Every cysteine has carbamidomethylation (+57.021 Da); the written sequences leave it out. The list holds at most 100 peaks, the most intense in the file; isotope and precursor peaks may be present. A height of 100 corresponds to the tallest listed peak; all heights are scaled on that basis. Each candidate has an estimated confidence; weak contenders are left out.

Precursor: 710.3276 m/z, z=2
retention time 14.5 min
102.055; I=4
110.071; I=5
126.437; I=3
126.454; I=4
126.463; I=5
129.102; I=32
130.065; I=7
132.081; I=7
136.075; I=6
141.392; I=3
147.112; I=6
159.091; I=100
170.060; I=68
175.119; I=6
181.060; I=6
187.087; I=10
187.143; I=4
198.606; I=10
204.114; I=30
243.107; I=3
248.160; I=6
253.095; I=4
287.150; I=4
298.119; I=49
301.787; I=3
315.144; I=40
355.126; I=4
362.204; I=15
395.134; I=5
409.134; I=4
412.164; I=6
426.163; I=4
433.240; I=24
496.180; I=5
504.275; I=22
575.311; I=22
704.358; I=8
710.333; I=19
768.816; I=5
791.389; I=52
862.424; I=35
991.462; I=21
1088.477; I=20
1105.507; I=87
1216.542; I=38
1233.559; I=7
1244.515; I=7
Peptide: WQNEASEAAANTK
How sure: 99%
Molecular formula: C59H90N18O23
Mass error: -1.4 ppm
Intensity explained: 72%
Protein: Coatomer subunit gamma (SMACR_05435, A0A8S8ZPL8)
Organism: Sordaria macrospora
Residues whose order the peaks leave open: none
Fragment matches: 159.091 (immonium W), 1105.507 (y11+), 791.389 (y8+), 298.119 (b2-NH3+), 315.144 (b2+), 1216.542 (y12-NH3+), 862.424 (y9+), 129.102 (y1-H2O+), 433.240 (y4+), 504.275 (y5+), 575.311 (y6+), 991.462 (y10+), 1088.477 (y11-NH3+), 362.204 (y3+), 704.358 (y7+), 1233.559 (y12+), 147.112 (y1+), 412.164 (b3-NH3+), 248.160 (y2+), 287.150 (a2+), 102.055 (immonium E), 243.107 (QN internal)

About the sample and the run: This one is from Sordaria macrospora. Sample details: strain: R19027 (wild type); genotype: wild type; genome: PRJNA391581; material: mycelium; time: 7 days; medium: BMM liquid medium; method: trypsin digestion, pH 8. Proteins were subjected to digestion with trypsin.